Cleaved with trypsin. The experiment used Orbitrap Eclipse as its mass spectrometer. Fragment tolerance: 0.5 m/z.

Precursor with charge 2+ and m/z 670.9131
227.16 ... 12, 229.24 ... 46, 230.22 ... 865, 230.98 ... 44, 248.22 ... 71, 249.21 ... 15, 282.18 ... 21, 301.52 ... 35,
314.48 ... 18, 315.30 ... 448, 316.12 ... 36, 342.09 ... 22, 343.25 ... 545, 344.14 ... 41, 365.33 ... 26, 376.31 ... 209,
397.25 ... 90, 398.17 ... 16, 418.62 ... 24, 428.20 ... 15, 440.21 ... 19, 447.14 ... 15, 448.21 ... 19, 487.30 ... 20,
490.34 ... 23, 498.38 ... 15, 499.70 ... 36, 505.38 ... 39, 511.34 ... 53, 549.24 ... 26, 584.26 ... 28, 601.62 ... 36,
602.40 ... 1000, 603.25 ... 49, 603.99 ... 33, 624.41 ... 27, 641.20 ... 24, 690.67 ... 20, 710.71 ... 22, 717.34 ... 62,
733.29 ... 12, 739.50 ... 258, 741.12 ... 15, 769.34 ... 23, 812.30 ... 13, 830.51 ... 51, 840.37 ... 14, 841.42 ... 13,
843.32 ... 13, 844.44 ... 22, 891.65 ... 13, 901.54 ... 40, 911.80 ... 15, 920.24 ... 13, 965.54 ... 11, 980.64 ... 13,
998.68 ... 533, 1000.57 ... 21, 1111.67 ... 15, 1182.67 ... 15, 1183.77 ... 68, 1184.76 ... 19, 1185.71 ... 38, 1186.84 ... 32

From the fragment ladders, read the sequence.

Since the precursor at m/z 670.9131 has charge 2+, its neutral mass is 1339.812 Da.

y series (read from the C-terminus; start 19.018, water plus a proton):
y1 376.31: +357.29 = K(+229.16)
y2 505.38: +129.07 = E
y3 602.40: +97.02 = P
y4 717.34: +114.94 = D
y5 830.51: +113.17 = L/I
y6 901.54: +71.03 = A
y7 998.68: +97.14 = P
The whole peptide (MH+) lies 342.14 above the last y ion, matching L/I with the terminal +229.16

Start at 1.007 (a proton) and follow the b series from the N-terminus:
b1 343.25: +342.24 = L/I with the terminal +229.16
b3 511.34: +168.09 = tentatively A + P, order unknown
b4 624.41: +113.07 = L/I
b5 739.50: +115.09 = D
b7 965.54: +226.04 = tentatively E + P, or L/I + L/I, order unknown
What is left from the last b ion to MH+ less water: 357.27 = K(+229.16)

Calculated mass 1339.812 Da; matched peptide [TMT6plex]-IPALDPEK[TMT6plex]. These steps cannot tell L from I.

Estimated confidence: firm, 99%
Fragment annotation:
315.30  a1
343.25  b1
376.31  y1
505.38  y2
511.34  b3
602.40  y3
603.25  y3 iso1
624.41  b4
717.34  y4
739.50  b5
830.51  y5
901.54  y6
965.54  b7
998.68  y7